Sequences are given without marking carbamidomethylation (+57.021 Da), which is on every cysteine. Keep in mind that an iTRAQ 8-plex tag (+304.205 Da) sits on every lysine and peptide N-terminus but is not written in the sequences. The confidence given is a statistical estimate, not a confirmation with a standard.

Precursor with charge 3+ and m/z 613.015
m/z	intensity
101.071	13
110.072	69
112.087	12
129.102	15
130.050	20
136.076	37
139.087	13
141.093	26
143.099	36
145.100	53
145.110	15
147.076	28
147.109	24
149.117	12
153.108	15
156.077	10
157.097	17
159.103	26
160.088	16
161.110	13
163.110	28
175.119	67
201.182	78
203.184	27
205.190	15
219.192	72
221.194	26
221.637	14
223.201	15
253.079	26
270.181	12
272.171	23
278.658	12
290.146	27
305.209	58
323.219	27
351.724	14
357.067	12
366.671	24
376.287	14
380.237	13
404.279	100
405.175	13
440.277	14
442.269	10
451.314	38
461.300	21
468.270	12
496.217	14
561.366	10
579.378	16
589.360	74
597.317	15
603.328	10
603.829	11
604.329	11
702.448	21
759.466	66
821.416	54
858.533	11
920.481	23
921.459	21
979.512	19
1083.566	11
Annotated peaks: y1 +Q at 147.08 | y2 +K at 579.38 | y6 at 979.51 | b1 +V at 404.28 | b2 +G at 461.30 | b3 +Q at 589.36 | b4 +L at 702.45 | b5 +G at 759.47 | b6 +V at 858.53 | y1-NH3 at 130.05 | a1 at 376.29 | a3 at 561.37 | internal-LGV at 270.18 | Imm-Q at 101.07
Candidates:
1) VGQLGVGDNNKQ - almost certain
Molecular formula: C64[13C]14H133N23[15N]2O25; Monoisotopic mass: 1836.0315 Da; Intensity explained: 25%; Cleavages seen: 8 of 11; Measured neutral mass: 1836.023 Da

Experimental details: This sample is of Penaeus vannamei origin. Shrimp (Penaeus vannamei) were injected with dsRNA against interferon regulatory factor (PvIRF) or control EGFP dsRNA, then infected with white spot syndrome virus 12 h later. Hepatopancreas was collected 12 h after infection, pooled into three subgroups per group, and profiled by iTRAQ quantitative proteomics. Sample conditions: material: hepatopancreas; treatment: white spot syndrome virus infection; time: 12 h post infection. The digesting enzyme was trypsin. Spectrometer: Q Exactive HF.